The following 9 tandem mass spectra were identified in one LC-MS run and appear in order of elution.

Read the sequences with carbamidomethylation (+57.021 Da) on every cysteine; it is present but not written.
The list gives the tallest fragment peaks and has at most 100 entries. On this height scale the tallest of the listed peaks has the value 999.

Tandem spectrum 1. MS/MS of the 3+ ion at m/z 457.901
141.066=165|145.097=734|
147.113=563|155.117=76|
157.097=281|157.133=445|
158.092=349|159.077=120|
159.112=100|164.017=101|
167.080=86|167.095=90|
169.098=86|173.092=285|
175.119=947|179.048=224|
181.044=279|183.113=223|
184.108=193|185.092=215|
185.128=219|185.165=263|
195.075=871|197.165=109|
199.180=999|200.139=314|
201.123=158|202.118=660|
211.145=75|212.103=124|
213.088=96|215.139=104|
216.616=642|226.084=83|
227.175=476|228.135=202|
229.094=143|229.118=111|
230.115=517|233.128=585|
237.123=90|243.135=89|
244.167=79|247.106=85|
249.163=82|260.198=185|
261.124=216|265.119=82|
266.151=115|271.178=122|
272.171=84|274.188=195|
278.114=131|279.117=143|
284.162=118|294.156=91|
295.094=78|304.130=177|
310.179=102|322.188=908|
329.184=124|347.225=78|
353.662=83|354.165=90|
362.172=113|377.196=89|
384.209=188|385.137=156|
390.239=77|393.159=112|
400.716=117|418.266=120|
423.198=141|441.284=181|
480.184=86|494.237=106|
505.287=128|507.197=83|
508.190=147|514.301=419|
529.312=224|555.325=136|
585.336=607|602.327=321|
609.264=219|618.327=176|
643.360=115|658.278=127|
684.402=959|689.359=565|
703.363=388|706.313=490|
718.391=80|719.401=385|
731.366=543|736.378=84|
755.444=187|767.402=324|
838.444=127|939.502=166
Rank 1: TAPYTAPDHASLK (90%)
Protein's organism: Bos taurus; Measured neutral mass: 1370.681 Da; Stretches of unproven order: T1-A2, P3-T5, P7-D8
Fragment annotation: a2 at 145.097, y1 at 147.113, b2 at 173.092, y4-NH3²⁺ at 201.123, y2 at 260.198, y3 at 347.225, y7²⁺ at 384.209, y4 at 418.266, y5 at 555.325, y7 at 767.402, y8 at 838.444

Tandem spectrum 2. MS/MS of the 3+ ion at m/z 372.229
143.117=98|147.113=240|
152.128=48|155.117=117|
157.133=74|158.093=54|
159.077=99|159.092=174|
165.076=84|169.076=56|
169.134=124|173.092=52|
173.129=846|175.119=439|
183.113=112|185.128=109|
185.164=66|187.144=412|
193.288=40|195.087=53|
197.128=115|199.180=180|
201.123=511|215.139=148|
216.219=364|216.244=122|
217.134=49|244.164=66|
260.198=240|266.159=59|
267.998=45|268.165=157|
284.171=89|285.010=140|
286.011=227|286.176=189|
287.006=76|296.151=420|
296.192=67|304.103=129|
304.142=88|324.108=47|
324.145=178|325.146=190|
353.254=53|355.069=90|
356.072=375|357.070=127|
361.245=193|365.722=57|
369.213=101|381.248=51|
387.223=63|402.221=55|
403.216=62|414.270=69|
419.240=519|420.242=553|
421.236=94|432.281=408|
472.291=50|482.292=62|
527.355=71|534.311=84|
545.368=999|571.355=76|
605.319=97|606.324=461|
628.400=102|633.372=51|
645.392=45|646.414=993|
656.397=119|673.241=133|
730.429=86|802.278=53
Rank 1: SALLPVLHHK (90%)
Protein's organism: Bos taurus; Measured neutral mass: 1113.665 Da; Stretches of unproven order: S1-A2
Fragment annotation: y1 at 147.113, b2 at 159.077, a3 at 244.164, y2-H2O at 266.159, y2 at 284.171, y6²⁺ at 365.722, y3-H2O at 403.216, y3 at 421.236, b5 at 482.292, y4 at 534.311, y5 at 633.372, y6 at 730.429

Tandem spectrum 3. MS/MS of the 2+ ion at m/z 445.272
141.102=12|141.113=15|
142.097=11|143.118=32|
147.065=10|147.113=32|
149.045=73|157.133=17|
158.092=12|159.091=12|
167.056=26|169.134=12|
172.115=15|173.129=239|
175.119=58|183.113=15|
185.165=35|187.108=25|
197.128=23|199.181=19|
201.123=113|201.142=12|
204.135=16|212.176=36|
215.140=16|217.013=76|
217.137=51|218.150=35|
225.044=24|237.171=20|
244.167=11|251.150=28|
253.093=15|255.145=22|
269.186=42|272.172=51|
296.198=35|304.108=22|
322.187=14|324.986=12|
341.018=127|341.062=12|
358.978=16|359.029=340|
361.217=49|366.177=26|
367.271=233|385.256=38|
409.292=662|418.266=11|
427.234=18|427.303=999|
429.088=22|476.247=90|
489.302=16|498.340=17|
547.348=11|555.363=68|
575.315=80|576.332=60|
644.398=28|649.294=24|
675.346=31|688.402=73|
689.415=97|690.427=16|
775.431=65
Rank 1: SLLSASLAK (90%)
Protein's organism: Bos taurus; Measured neutral mass: 888.529 Da; Stretches of unproven order: S1-L2, S6-L7
Fragment annotation: y1 at 147.113, a2 at 173.129, b2-H2O at 183.113, b2 at 201.123, y2 at 218.150, b3-H2O at 296.198, y4 at 418.266, y5 at 489.302, y6 at 576.332, y7 at 689.415
Apparently also in the isolation window: LHDPEGMGIIPR [z=3] - y1 at 175.119, b2 at 251.150, y2 at 272.172, b3 at 366.177, y3 at 385.256, y4 at 498.340, y5 at 555.363, b6 at 649.294

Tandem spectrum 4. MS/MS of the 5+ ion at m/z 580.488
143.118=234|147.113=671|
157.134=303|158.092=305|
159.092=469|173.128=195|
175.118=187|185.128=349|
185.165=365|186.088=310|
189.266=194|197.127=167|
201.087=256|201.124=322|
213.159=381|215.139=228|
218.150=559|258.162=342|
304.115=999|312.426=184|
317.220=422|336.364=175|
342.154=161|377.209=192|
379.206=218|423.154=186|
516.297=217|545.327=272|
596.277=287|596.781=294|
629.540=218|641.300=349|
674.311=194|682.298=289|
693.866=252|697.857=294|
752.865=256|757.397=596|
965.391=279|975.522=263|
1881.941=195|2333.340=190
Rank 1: WVGGHHPCFIIAEIGQNHQGDLDVAK (90%)
Protein's organism: Bos taurus; Measured neutral mass: 2897.404 Da; Stretches of unproven order: W1-H6, P7-I10, I11-E13, G15-D21, L22-D23
Fragment annotation: y1 at 147.113, imm(W) at 159.092, y2-NH3 at 201.124, y2 at 218.150, a2 at 258.162, y3 at 317.220, y5 at 545.327, b10²⁺ at 596.277, b10²⁺ isotope at 596.781, y12²⁺ at 641.300, b6 at 674.311, y13²⁺ at 697.857, b13²⁺ at 752.865, y18-H2O²⁺ at 975.522

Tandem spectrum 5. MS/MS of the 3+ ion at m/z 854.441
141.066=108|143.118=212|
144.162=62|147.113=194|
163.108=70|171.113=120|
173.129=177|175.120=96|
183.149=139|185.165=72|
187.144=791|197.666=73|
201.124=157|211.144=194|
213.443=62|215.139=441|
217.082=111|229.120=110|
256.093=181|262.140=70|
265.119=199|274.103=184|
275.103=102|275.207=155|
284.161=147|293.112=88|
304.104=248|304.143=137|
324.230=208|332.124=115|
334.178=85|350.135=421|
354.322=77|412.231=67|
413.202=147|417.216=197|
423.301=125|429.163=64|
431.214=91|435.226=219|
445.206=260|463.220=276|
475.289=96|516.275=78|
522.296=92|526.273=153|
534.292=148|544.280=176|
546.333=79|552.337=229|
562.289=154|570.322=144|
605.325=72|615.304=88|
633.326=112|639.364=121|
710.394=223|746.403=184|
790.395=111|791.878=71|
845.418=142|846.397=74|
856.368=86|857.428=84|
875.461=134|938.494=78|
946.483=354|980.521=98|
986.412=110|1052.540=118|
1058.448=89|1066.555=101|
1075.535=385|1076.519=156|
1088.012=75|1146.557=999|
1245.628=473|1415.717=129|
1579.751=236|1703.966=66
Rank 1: TLSEPLLVEPTDDVNEVAINHGAK (90%)
Protein's organism: Bos taurus; Measured neutral mass: 2560.301 Da; Stretches of unproven order: T1-L2, S3-E4, P5-E9, P10-V14, E16-V17, H21-A23
Fragment annotation: y1 at 147.113, a2 at 187.144, y2-NH3 at 201.124, b2 at 215.139, b3-H2O at 284.161, internal-PLL at 324.230, y4 at 412.231, b4-H2O at 413.202, internal-PTDD at 429.163, b4 at 431.214, y5 at 526.273, internal-PLLVE at 552.337, y6 at 639.364, y7 at 710.394, y15²⁺ at 790.395, y16-NH3²⁺ at 846.397, y9 at 938.494, y10 at 1052.540, y15 at 1579.751

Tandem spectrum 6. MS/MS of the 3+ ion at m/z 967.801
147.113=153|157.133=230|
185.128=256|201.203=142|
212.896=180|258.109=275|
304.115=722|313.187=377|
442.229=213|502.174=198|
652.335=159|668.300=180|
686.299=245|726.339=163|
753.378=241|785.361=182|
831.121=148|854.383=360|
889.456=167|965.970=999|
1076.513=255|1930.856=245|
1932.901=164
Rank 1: ALQEDEVSVPGSNSADLLHWTTATTMK (90%)
Protein's organism: Bos taurus; Measured neutral mass: 2900.381 Da; Stretches of unproven order: A1-L2, D5-E6, S8-V9, P10-L18, H19-W20, T22-M26
Fragment annotation: y1 at 147.113, a2 at 157.133, b2 at 185.128, internal-QE at 258.109, b3 at 313.187, b4 at 442.229, internal-QEDE at 502.174, y6 at 652.335, b6 at 686.299, y7 at 753.378, b7 at 785.361, b8-H2O at 854.383, y18²⁺ at 965.970, y9 at 1076.513

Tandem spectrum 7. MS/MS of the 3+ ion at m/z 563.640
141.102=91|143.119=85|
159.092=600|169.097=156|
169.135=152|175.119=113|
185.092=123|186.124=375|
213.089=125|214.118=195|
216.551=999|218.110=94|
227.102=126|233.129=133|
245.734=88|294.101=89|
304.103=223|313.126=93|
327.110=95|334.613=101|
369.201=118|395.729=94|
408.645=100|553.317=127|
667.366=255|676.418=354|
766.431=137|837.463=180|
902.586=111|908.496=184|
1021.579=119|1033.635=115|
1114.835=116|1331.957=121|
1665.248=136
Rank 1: NVDPETMLLPYLRK (90%)
Measured neutral mass: 1687.898 Da; Stretches of unproven order: N1-V2, D3-T6, P10-K14
Fragment annotation: a2 at 186.124, b2 at 214.118, y5 at 676.418, y7 at 902.586, y8 at 1033.635

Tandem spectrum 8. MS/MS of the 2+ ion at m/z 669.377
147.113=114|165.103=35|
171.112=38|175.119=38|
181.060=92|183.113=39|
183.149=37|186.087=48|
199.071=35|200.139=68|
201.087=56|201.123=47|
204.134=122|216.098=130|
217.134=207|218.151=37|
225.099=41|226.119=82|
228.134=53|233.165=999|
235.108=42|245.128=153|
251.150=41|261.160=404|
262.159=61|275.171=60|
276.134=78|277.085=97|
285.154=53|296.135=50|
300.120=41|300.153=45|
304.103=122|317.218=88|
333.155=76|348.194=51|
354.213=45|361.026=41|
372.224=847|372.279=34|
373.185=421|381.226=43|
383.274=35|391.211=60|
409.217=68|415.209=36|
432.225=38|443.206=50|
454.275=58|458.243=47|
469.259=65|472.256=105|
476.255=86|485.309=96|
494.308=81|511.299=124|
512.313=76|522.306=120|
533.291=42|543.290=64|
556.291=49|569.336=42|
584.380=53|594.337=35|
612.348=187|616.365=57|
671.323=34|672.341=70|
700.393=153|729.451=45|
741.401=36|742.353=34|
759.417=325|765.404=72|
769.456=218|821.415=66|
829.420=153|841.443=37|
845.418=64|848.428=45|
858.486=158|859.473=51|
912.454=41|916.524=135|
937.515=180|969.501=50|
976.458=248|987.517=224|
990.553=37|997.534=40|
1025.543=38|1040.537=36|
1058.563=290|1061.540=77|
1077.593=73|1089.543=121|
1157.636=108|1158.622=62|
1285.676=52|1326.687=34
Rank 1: LFSNFLGADLLK (90%)
Protein's organism: Bos taurus; Measured neutral mass: 1336.739 Da; Stretches of unproven order: L1-F2, N4-F5, G7-L11
Fragment annotation: y1 at 147.113, a2 at 233.165, b2 at 261.160, b3 at 348.194, y6 at 616.365, y7 at 729.451, y9 at 990.553, y10 at 1077.593
Apparently also in the isolation window: RLLEGMEM(+15.99)IFGQVIPGAK [z=3] - y2 at 218.151, y3 at 275.171, y4 at 372.224, b3 at 383.274, y5 at 485.309, b5 at 569.336, y6 at 584.380, y8 at 769.456, b7 at 829.420, y9 at 916.524, b8 at 976.458, b9 at 1089.543

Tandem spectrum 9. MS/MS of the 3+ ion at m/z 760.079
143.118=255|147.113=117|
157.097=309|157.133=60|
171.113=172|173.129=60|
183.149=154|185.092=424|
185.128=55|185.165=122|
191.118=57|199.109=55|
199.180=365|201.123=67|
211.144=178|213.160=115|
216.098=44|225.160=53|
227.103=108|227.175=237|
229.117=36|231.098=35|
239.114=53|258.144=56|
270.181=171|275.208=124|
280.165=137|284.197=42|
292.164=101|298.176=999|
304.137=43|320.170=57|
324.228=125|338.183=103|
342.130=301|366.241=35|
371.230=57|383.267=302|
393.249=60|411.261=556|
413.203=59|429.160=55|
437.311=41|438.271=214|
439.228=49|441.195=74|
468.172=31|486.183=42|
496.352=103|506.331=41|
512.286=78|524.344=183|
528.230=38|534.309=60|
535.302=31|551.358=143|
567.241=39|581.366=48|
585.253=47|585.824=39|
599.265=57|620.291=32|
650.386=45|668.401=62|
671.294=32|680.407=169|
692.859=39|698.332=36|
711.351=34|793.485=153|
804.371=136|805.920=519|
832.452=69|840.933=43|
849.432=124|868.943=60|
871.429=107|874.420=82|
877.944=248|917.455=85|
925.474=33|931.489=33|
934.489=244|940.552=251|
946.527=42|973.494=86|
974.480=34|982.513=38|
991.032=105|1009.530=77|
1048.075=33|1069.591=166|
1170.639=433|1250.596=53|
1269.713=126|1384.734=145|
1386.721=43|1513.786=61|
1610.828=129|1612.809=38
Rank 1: SPIILGSPEDVTEFLEIYKK (99%)
Measured neutral mass: 2277.215 Da; Stretches of unproven order: S1-P2
Fragment annotation: internal-LG-CO at 143.118, y1 at 147.113, a2 at 157.097, internal-LG at 171.113, internal-VT-CO at 173.129, internal-PI-CO at 183.149, b2 at 185.092, internal-PE-CO at 199.109, internal-II-CO at 199.180, internal-VT at 201.123, internal-PI at 211.144, internal-PE at 227.103, internal-II at 227.175, internal-TE at 231.098, internal-LGS at 258.144, a3 at 270.181, y2 at 275.208, b3-H2O at 280.165, internal-ILG at 284.197, internal-YK at 292.164, b3 at 298.176, internal-PII at 324.228, internal-PED at 342.130, internal-ILGS at 371.230, a4 at 383.267, b4-H2O at 393.249, b4 at 411.261, internal-SPED at 429.160, internal-PIIL at 437.311, y3 at 438.271, internal-PEDV at 441.195, a5 at 496.352, b5-H2O at 506.331, b5 at 524.344, y8²⁺ at 535.302, y4 at 551.358, b6 at 581.366, y9²⁺ at 585.824, b7-H2O at 650.386, b7 at 668.401, y5 at 680.407, y6 at 793.485, y13²⁺ at 805.920, y14-NH3²⁺ at 840.933, y14²⁺ at 849.432, y15-H2O²⁺ at 868.943, y15²⁺ at 877.944, y16-H2O²⁺ at 925.474, y16²⁺ at 934.489, y7 at 940.552, y17-NH3²⁺ at 982.513, y17²⁺ at 991.032, b10 at 1009.530, y8 at 1069.591, y9 at 1170.639, y10 at 1269.713, y11 at 1384.734, y12 at 1513.786, y13 at 1610.828
Apparently also in the isolation window: RFFPYYVYNIIGGLDEEGK [z=3] - y8 at 804.371, b6 at 874.420, y9 at 917.455, b7 at 973.494, b9 at 1250.596

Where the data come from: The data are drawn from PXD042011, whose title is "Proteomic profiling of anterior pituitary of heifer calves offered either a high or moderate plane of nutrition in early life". Derived from Bos taurus. Sample details: material: anterior pituitary; time: 21 weeks of age. enzyme=trypsin. MS instrument: Q Exactive HF | fragmentation: HCD.